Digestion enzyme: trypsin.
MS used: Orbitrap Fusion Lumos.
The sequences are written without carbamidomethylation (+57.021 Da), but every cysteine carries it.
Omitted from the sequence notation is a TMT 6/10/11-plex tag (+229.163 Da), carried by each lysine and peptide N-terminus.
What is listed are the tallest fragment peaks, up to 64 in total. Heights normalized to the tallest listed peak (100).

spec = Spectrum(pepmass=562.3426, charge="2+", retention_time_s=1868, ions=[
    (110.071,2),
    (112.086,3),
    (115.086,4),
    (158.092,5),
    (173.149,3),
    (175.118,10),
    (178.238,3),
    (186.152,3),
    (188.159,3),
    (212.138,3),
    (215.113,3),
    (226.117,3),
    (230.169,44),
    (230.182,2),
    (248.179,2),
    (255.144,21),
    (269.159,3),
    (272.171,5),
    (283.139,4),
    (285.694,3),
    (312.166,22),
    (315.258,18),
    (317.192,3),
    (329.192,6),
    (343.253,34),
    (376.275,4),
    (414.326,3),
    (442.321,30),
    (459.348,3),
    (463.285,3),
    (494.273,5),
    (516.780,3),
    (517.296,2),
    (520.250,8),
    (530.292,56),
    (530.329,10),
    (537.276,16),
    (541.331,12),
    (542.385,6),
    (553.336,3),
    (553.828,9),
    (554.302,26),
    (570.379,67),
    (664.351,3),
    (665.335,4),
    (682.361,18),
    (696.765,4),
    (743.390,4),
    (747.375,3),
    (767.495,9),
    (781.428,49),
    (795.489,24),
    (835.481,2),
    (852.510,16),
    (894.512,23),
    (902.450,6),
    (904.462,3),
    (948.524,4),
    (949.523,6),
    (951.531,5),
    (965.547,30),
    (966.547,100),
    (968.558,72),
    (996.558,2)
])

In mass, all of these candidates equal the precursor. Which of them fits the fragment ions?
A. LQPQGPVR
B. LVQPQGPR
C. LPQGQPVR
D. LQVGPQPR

Answer: B
Matched b and y ion counts: 3 for A, 11 for B, 3 for C and 7 for D.

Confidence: confident
Peak annotations: 112.086 (imm(R-NH3)), 158.092 (y1-NH3+), 175.118 (y1+), 226.117 (QP internal), 230.169 (cleaved tag), 255.144 (y2-NH3+), 272.171 (y2+), 283.139 (PQG internal), 312.166 (y3-NH3+), 315.258 (a1+), 329.192 (y3+), 343.253 (b1+), 414.326 (a2+), 442.321 (b2+), 537.276 (y5-NH3+), 542.385 (a3+), 553.336 (precursor-H2O++), 553.828 (precursor-NH3++), 554.302 (y5+), 570.379 (b3+), 665.335 (y6-NH3+), 682.361 (y6+), 767.495 (a5+), 781.428 (y7+), 795.489 (b5+), 835.481 (b6-NH3+), 852.510 (b6+)